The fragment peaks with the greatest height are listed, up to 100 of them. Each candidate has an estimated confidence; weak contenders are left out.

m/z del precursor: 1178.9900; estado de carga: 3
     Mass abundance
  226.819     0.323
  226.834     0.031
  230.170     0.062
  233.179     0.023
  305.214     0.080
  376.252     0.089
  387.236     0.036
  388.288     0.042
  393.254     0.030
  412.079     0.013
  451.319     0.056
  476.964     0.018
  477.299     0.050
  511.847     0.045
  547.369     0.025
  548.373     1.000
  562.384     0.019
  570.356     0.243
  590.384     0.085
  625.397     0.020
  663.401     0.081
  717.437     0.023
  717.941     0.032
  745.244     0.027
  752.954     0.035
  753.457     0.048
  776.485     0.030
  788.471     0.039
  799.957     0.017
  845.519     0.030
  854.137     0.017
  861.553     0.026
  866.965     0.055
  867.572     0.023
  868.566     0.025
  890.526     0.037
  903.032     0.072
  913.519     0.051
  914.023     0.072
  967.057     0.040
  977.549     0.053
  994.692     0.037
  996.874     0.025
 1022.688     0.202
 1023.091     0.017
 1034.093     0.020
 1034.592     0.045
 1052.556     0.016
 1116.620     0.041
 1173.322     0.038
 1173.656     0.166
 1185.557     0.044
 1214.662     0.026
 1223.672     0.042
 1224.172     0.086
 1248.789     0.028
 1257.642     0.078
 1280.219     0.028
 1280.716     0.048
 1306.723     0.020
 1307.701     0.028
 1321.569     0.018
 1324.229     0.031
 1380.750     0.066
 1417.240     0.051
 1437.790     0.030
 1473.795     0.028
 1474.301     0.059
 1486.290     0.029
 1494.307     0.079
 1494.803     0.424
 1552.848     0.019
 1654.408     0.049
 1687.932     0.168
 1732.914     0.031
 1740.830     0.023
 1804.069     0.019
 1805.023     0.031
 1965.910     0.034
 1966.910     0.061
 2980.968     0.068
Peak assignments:
* 451.319 = y1 +K(tmtpro)
* 548.373 = y2 +P
* 663.401 = y3 +D
* 776.485 = y4 +L
* 890.526 = y5 +N
* 376.252 = b1 +(tmtpro)-A
* 477.299 = b2 +T
* 590.384 = b3 +L
* 1022.688 = b4 +K(tmtpro)
* 511.847 = b4^2
* 1248.789 = b6 +PE
* 717.437 = b8^2 +GQ
* 752.954 = b9^2 +A
* 788.471 = b10^2 +A
* 913.519 = b12^2 +LD(na)
* 1034.093 = b14^2 +QL
* 1494.307 = b22^2
* 1214.662 = b17-NH3^2
* 562.384 = a3
* 994.692 = a4
* 1173.322 = prec-NH3^3
* 305.214 = cleaved tag
* 717.941 = b8^2 iso1
* 753.457 = b9^2 iso1
* 914.023 = b12^2 iso1
* 1034.592 = b14^2 iso1
Rank 1: (tmtpro)-ATLK(tmtpro)PEGQAALDQLYSQLSNLDPK(tmtpro) with a sodium ion in place of a proton (+21.982 Da); the site is not settled (high)
Observed mass: 3533.948 Da

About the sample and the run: enzyme=trypsin. Acquisition was done on Orbitrap Fusion Lumos.